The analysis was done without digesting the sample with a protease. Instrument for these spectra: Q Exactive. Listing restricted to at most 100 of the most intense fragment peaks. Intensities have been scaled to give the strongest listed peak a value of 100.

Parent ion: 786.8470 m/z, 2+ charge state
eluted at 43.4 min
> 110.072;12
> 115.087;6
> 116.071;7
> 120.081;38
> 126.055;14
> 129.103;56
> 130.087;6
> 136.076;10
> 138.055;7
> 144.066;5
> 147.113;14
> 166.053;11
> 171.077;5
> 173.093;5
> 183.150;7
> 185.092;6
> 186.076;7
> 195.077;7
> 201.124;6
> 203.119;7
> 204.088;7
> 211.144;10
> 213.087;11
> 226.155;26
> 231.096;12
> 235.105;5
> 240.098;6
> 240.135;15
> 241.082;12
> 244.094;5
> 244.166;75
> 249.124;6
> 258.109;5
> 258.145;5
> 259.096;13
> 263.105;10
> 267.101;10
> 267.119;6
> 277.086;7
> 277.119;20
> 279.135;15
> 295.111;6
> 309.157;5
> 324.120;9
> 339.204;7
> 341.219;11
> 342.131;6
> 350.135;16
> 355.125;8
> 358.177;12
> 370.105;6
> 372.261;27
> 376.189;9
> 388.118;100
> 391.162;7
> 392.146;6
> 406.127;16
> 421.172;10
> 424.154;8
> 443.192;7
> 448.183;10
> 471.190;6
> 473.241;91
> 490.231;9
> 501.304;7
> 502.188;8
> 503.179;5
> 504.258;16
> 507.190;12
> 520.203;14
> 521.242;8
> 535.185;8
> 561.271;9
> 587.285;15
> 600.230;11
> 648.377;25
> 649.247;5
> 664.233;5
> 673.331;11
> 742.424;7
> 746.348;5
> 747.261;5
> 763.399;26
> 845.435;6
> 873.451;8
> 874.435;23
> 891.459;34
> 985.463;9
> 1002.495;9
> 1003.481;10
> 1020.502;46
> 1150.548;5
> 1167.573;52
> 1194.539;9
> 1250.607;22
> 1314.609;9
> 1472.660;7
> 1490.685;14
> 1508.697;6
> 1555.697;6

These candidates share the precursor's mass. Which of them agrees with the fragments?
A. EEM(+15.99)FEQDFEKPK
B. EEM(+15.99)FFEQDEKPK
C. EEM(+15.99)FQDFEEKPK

Answer: A (EEM(+15.99)FEQDFEKPK).

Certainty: 99%
Labelled peaks: {"y_1": 147.113, "y_2": 244.166, "y_3": 372.261, "y_4": 501.304, "y_5": 648.377, "y_6": 763.399, "y_7": 891.459, "y_8": 1020.502, "y_9": 1167.573, "y_10": 1314.609, "b_2": 259.096, "b_3": 406.127, "y_1-18": 129.103, "y_1-17": 130.087, "y_2-18": 226.155, "y_7-18": 873.451, "y_7-17": 874.435, "y_8-18": 1002.495, "y_8-17": 1003.481, "y_9-17": 1150.548, "y_10-64": 1250.607, "b_2-18": 241.082, "b_3-64": 342.131, "b_3-18": 388.118, "b_4-18": 535.185, "b_5-18": 664.233, "a_2": 231.096, "int EQ-18": 240.098, "int EK-18": 240.135, "int QD": 244.094, "int FE-28": 249.124, "int EQ": 258.109, "int EK": 258.145, "int DF": 263.105, "int M(+15.99)F-28": 267.119, "int EM(+15.99)": 277.086, "int FE": 277.119, "int M(+15.99)F": 295.111, "int QDF": 391.162, "int DFE": 392.146, "int EM(+15.99)F": 424.154, "int FEQD": 520.203, "immonium F": 120.081}